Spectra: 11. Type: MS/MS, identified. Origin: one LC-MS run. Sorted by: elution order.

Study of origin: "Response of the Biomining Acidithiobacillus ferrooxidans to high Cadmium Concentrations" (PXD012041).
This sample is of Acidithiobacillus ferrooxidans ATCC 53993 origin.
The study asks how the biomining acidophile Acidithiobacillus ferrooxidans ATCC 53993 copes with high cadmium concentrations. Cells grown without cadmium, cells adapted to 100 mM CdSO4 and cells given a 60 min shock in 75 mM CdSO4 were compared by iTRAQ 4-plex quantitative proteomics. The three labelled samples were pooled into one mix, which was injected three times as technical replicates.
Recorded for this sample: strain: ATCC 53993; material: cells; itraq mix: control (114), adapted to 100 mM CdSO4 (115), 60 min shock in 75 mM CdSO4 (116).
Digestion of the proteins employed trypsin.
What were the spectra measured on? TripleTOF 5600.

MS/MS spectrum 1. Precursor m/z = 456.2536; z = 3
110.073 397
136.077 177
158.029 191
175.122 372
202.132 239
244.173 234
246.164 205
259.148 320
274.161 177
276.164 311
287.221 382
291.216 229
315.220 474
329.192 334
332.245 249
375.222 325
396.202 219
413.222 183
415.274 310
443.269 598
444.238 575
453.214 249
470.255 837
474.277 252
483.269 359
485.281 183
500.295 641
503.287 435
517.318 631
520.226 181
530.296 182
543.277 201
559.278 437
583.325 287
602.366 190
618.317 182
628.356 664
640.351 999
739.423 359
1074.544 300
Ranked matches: {"[iTRAQ4plex]-GLQGQVGIGHTR": 0.99}
Theoretical neutral mass: 1365.7599 Da; Share of listed intensity explained: 56%; Bond coverage: 11 of 11; Order not shown by the fragments: none
Marked peaks:
110.073 397 immonium H
136.077 177 ?
158.029 191 ?
175.122 372 y1
202.132 239 b1
244.173 234 ?
246.164 205 ?
259.148 320 ?
274.161 177 ?
276.164 311 y2
287.221 382 a2
291.216 229 ?
315.220 474 b2
329.192 334 ?
332.245 249 ?
375.222 325 ?
396.202 219 y3-NH3
413.222 183 y3
415.274 310 a3
443.269 598 b3
444.238 575 ?
453.214 249 y4-NH3
470.255 837 y4
474.277 252 ?
483.269 359 b4-NH3
485.281 183 ?
500.295 641 b4
503.287 435 ?
517.318 631 ?
520.226 181 ?
530.296 182 ?
543.277 201 ?
559.278 437 ?
583.325 287 y5
602.366 190 ?
618.317 182 ?
628.356 664 b5
640.351 999 y6
739.423 359 y7
1074.544 300 ?

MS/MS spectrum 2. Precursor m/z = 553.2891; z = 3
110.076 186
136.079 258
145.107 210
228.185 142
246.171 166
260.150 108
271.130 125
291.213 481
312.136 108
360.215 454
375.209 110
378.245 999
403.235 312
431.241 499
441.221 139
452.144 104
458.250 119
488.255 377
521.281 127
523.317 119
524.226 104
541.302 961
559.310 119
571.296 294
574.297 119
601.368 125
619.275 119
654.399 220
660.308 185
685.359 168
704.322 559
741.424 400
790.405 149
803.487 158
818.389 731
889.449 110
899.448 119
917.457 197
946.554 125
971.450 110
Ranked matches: {"[iTRAQ4plex]-TNAGTDNVSIYSK[iTRAQ4plex]": 0.99}
Theoretical neutral mass: 1656.8562 Da; Share of listed intensity explained: 63%; Bond coverage: 9 of 12; Order not shown by the fragments: T1-A3, T5-D6
Marked peaks:
110.076 186 ?
136.079 258 ?
145.107 210 whole tag
228.185 142 ?
246.171 166 ?
260.150 108 ?
271.130 125 ?
291.213 481 y1
312.136 108 ?
360.215 454 ?
375.209 110 ?
378.245 999 y2
403.235 312 a3
431.241 499 b3
441.221 139 ?
452.144 104 ?
458.250 119 ?
488.255 377 b4
521.281 127 ?
523.317 119 ?
524.226 104 ?
541.302 961 y3
559.310 119 ?
571.296 294 b5-H2O
574.297 119 ?
601.368 125 ?
619.275 119 ?
654.399 220 y4
660.308 185 ?
685.359 168 ?
704.322 559 b6
741.424 400 y5
790.405 149 ?
803.487 158 ?
818.389 731 b7
889.449 110 a8
899.448 119 b8-H2O
917.457 197 b8
946.554 125 ?
971.450 110 ?

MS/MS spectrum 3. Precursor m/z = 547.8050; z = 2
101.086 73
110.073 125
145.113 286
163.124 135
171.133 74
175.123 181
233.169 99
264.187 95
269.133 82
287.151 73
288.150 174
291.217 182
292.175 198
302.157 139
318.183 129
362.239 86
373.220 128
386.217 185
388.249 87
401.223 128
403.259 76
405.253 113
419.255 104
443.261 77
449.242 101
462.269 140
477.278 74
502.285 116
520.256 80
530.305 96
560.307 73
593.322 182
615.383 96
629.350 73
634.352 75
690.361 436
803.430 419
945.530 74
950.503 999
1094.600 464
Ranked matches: {"[iTRAQ4plex]-FIGMVVER": 0.90}
Theoretical neutral mass: 1093.6076 Da; Share of listed intensity explained: 22%; Bond coverage: 3 of 7; Order not shown by the fragments: G3-M4, V5-R8
Marked peaks:
101.086 73 ?
110.073 125 ?
145.113 286 ?
163.124 135 ?
171.133 74 ?
175.123 181 ?
233.169 99 ?
264.187 95 a1
269.133 82 ?
287.151 73 ?
288.150 174 ?
291.217 182 ?
292.175 198 b1
302.157 139 ?
318.183 129 ?
362.239 86 ?
373.220 128 ?
386.217 185 ?
388.249 87 ?
401.223 128 int IGMV
403.259 76 ?
405.253 113 ?
419.255 104 ?
443.261 77 ?
449.242 101 ?
462.269 140 ?
477.278 74 ?
502.285 116 ?
520.256 80 ?
530.305 96 ?
560.307 73 ?
593.322 182 b4
615.383 96 ?
629.350 73 ?
634.352 75 ?
690.361 436 y6
803.430 419 y7
945.530 74 ?
950.503 999 ?
1094.600 464 ?

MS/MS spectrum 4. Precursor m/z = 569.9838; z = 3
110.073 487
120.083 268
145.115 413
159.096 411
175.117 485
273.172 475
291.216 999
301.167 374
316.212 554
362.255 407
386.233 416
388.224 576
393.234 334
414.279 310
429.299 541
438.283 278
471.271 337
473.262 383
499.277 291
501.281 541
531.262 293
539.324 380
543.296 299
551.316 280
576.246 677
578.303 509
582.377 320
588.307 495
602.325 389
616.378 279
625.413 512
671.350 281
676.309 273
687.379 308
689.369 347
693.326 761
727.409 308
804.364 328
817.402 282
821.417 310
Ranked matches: {"[iTRAQ4plex]-DAGISVVTGGPATFK[iTRAQ4plex]": 0.90}
Theoretical neutral mass: 1706.9447 Da; Share of listed intensity explained: 20%; Bond coverage: 6 of 14; Order not shown by the fragments: D1-I4, V7-A12
Marked peaks:
110.073 487 ?
120.083 268 immonium F
145.115 413 ?
159.096 411 ?
175.117 485 ?
273.172 475 ?
291.216 999 y1
301.167 374 ?
316.212 554 ?
362.255 407 ?
386.233 416 ?
388.224 576 ?
393.234 334 ?
414.279 310 ?
429.299 541 ?
438.283 278 y2
471.271 337 ?
473.262 383 ?
499.277 291 ?
501.281 541 b4
531.262 293 ?
539.324 380 y3
543.296 299 ?
551.316 280 ?
576.246 677 ?
578.303 509 ?
582.377 320 ?
588.307 495 b5
602.325 389 ?
616.378 279 ?
625.413 512 ?
671.350 281 ?
676.309 273 ?
687.379 308 b6
689.369 347 ?
693.326 761 ?
727.409 308 ?
804.364 328 ?
817.402 282 ?
821.417 310 ?

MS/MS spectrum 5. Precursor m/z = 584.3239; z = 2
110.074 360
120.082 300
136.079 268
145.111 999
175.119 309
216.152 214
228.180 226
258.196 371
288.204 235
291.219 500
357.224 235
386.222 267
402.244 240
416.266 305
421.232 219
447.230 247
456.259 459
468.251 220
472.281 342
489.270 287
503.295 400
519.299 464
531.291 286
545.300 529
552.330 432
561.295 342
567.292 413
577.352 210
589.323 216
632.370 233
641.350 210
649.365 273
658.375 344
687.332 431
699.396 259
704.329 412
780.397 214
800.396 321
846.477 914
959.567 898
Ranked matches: {"[iTRAQ4plex]-IFNLM[Oxidation]TIR": 0.90}
Theoretical neutral mass: 1166.6604 Da; Share of listed intensity explained: 22%; Bond coverage: 4 of 7; Order not shown by the fragments: F2-N3, L4-T6
Marked peaks:
110.074 360 ?
120.082 300 immonium F
136.079 268 ?
145.111 999 whole tag
175.119 309 y1
216.152 214 ?
228.180 226 ?
258.196 371 b1
288.204 235 y2
291.219 500 ?
357.224 235 ?
386.222 267 ?
402.244 240 ?
416.266 305 ?
421.232 219 ?
447.230 247 y7-NH3^2
456.259 459 ?
468.251 220 ?
472.281 342 ?
489.270 287 ?
503.295 400 ?
519.299 464 b3
531.291 286 ?
545.300 529 ?
552.330 432 ?
561.295 342 ?
567.292 413 ?
577.352 210 ?
589.323 216 ?
632.370 233 ?
641.350 210 ?
649.365 273 y5
658.375 344 ?
687.332 431 ?
699.396 259 ?
704.329 412 ?
780.397 214 ?
800.396 321 ?
846.477 914 ?
959.567 898 ?

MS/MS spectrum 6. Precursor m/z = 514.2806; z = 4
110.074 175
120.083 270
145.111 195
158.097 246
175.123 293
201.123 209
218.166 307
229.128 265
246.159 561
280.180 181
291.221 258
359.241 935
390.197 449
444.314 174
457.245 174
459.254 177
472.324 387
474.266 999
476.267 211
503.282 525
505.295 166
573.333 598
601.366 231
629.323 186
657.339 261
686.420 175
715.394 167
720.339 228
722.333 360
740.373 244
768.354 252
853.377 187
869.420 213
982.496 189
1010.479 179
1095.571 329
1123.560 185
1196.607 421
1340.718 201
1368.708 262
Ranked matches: {"[iTRAQ4plex]-TILENAAREPEIVDLAR": 0.90}
Theoretical neutral mass: 2053.1290 Da; Share of listed intensity explained: 42%; Bond coverage: 7 of 16; Order not shown by the fragments: N5-E11, D14-R17
Marked peaks:
110.074 175 ?
120.083 270 ?
145.111 195 ?
158.097 246 ?
175.123 293 ?
201.123 209 ?
218.166 307 a1
229.128 265 y2-NH3
246.159 561 b1
280.180 181 ?
291.221 258 ?
359.241 935 b2
390.197 449 ?
444.314 174 ?
457.245 174 y4-NH3
459.254 177 ?
472.324 387 b3
474.266 999 y4
476.267 211 ?
503.282 525 ?
505.295 166 ?
573.333 598 y5
601.366 231 b4
629.323 186 ?
657.339 261 ?
686.420 175 y6
715.394 167 ?
720.339 228 ?
722.333 360 ?
740.373 244 ?
768.354 252 ?
853.377 187 ?
869.420 213 ?
982.496 189 ?
1010.479 179 ?
1095.571 329 ?
1123.560 185 ?
1196.607 421 ?
1340.718 201 a11
1368.708 262 b11

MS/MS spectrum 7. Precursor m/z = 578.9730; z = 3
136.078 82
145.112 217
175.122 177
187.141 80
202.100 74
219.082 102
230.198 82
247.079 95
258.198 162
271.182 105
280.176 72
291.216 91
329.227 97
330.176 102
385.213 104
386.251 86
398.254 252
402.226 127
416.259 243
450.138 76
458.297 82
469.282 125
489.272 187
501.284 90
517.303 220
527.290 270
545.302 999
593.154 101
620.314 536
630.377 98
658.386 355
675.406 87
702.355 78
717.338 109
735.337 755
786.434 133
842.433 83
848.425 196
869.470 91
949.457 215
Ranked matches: {"[iTRAQ4plex]-IASELQTIDMSNIR": 0.99}
Theoretical neutral mass: 1733.9104 Da; Share of listed intensity explained: 72%; Bond coverage: 11 of 13; Order not shown by the fragments: S11-I13
Marked peaks:
136.078 82 ?
145.112 217 ?
175.122 177 y1
187.141 80 ?
202.100 74 ?
219.082 102 ?
230.198 82 a1
247.079 95 ?
258.198 162 b1
271.182 105 ?
280.176 72 ?
291.216 91 ?
329.227 97 b2
330.176 102 ?
385.213 104 y3-NH3
386.251 86 ?
398.254 252 b3-H2O
402.226 127 ?
416.259 243 b3
450.138 76 ?
458.297 82 ?
469.282 125 ?
489.272 187 y4
501.284 90 ?
517.303 220 a4
527.290 270 b4-H2O
545.302 999 b4
593.154 101 ?
620.314 536 y5
630.377 98 ?
658.386 355 b5
675.406 87 ?
702.355 78 ?
717.338 109 y6-H2O
735.337 755 y6
786.434 133 b6
842.433 83 ?
848.425 196 y7
869.470 91 b7-H2O
949.457 215 y8

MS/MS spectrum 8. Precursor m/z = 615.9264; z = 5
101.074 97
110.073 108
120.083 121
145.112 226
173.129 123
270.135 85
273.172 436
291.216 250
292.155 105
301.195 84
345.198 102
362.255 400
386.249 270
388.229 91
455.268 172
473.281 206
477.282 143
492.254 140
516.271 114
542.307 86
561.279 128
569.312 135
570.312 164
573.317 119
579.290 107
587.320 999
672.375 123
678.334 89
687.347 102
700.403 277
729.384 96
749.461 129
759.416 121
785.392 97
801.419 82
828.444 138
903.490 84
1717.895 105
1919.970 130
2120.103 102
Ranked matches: {"[iTRAQ4plex]-QISNLQQSISDAEQRGENALK[iTRAQ4plex]DAK[iTRAQ4plex]": 0.90}
Theoretical neutral mass: 3074.6322 Da; Share of listed intensity explained: 58%; Bond coverage: 12 of 23; Order not shown by the fragments: S8-I9, S10-D11, A12-L20
Marked peaks:
101.074 97 ?
110.073 108 ?
120.083 121 ?
145.112 226 ?
173.129 123 ?
270.135 85 ?
273.172 436 b1
291.216 250 y1
292.155 105 ?
301.195 84 ?
345.198 102 ?
362.255 400 y2
386.249 270 b2
388.229 91 int K[iTRAQ4plex]D
455.268 172 b3-H2O
473.281 206 b3
477.282 143 y3
492.254 140 ?
516.271 114 ?
542.307 86 ?
561.279 128 ?
569.312 135 b4-H2O
570.312 164 ?
573.317 119 y13^3
579.290 107 ?
587.320 999 b4
672.375 123 ?
678.334 89 ?
687.347 102 ?
700.403 277 b5
729.384 96 ?
749.461 129 y4
759.416 121 ?
785.392 97 ?
801.419 82 ?
828.444 138 ?
903.490 84 ?
1717.895 105 ?
1919.970 130 y15
2120.103 102 y17

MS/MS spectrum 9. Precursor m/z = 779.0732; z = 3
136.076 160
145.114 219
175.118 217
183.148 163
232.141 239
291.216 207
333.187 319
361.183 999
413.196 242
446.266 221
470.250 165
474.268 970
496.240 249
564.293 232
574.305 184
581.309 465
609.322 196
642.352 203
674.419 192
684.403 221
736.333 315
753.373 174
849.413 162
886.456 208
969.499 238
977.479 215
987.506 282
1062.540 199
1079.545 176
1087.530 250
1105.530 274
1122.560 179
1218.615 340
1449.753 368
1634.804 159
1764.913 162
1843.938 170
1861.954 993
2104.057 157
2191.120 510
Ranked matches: {"[iTRAQ4plex]-SEIPISDTILQQLGDSYRR": 0.99}
Theoretical neutral mass: 2334.2301 Da; Share of listed intensity explained: 73%; Bond coverage: 11 of 18; Order not shown by the fragments: S6-D7, Q11-L13, G14-D15, S16-R18
Marked peaks:
136.076 160 immonium Y
145.114 219 ?
175.118 217 y1
183.148 163 ?
232.141 239 b1
291.216 207 ?
333.187 319 a2
361.183 999 b2
413.196 242 ?
446.266 221 a3
470.250 165 ?
474.268 970 b3
496.240 249 ?
564.293 232 y4-NH3
574.305 184 ?
581.309 465 y4
609.322 196 y10-H2O^2
642.352 203 ?
674.419 192 ?
684.403 221 b5
736.333 315 y6-NH3
753.373 174 y6
849.413 162 y7-NH3
886.456 208 b7
969.499 238 b8-H2O
977.479 215 y8-NH3
987.506 282 b8
1062.540 199 ?
1079.545 176 ?
1087.530 250 ?
1105.530 274 y9-NH3
1122.560 179 y9
1218.615 340 y10-NH3
1449.753 368 y12
1634.804 159 y14-NH3
1764.913 162 y15
1843.938 170 y16-H2O
1861.954 993 y16
2104.057 157 ?
2191.120 510 ?

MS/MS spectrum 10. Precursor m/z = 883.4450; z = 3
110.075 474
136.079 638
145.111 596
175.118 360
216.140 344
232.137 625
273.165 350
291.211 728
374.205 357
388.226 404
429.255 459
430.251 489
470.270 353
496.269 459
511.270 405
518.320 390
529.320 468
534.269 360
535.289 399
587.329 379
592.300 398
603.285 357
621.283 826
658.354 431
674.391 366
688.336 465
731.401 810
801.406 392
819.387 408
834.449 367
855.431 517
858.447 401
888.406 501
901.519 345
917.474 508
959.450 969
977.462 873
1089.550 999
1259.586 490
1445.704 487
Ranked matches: {"[iTRAQ4plex]-EM[Oxidation]LSPTSAIIGEGLGDSVGLITDGR": 0.90}
Theoretical neutral mass: 2647.3496 Da; Share of listed intensity explained: 35%; Bond coverage: 8 of 24; Order not shown by the fragments: E1-L3, S4-A8, G11-L14, G15-V18, L20-D23
Marked peaks:
110.075 474 ?
136.079 638 ?
145.111 596 ?
175.118 360 y1
216.140 344 ?
232.137 625 y2
273.165 350 ?
291.211 728 ?
374.205 357 ?
388.226 404 ?
429.255 459 ?
430.251 489 ?
470.270 353 b3-CH4SO
496.269 459 ?
511.270 405 ?
518.320 390 ?
529.320 468 ?
534.269 360 b3
535.289 399 ?
587.329 379 ?
592.300 398 ?
603.285 357 b4-H2O
621.283 826 ?
658.354 431 ?
674.391 366 y6
688.336 465 ?
731.401 810 y7
801.406 392 b6-H2O
819.387 408 ?
834.449 367 ?
855.431 517 ?
858.447 401 ?
888.406 501 ?
901.519 345 ?
917.474 508 ?
959.450 969 b8-H2O
977.462 873 b8
1089.550 999 y11
1259.586 490 ?
1445.704 487 y15

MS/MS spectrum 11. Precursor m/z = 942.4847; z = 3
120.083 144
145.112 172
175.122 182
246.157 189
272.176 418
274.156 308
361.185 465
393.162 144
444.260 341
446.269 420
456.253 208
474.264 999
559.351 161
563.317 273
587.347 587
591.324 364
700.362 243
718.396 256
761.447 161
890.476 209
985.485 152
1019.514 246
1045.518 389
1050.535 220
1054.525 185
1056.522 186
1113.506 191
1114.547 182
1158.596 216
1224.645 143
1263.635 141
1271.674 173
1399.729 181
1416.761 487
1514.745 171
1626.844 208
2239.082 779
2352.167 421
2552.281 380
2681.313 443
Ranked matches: {"[iTRAQ4plex]-ESLIMFNAMLDQLREEVVSTLSR": 0.90}
Theoretical neutral mass: 2824.4585 Da; Share of listed intensity explained: 77%; Bond coverage: 12 of 22; Order not shown by the fragments: F6-A8, M9-D11, Q12-R14, S19-S22
Marked peaks:
120.083 144 immonium F
145.112 172 ?
175.122 182 y1
246.157 189 a1
272.176 418 ?
274.156 308 b1
361.185 465 b2
393.162 144 ?
444.260 341 ?
446.269 420 a3
456.253 208 b3-H2O
474.264 999 b3
559.351 161 a4
563.317 273 y5
587.347 587 b4
591.324 364 ?
700.362 243 y12-NH3^2
718.396 256 b5
761.447 161 y7
890.476 209 y8
985.485 152 ?
1019.514 246 y9
1045.518 389 y18-H2O^2
1050.535 220 b8
1054.525 185 y18^2
1056.522 186 ?
1113.506 191 ?
1114.547 182 ?
1158.596 216 y10-NH3
1224.645 143 y21-NH3^2
1263.635 141 ?
1271.674 173 y11-NH3
1399.729 181 y12-NH3
1416.761 487 y12
1514.745 171 y13-NH3
1626.844 208 y14-H2O
2239.082 779 y19
2352.167 421 y20
2552.281 380 y22
2681.313 443 ?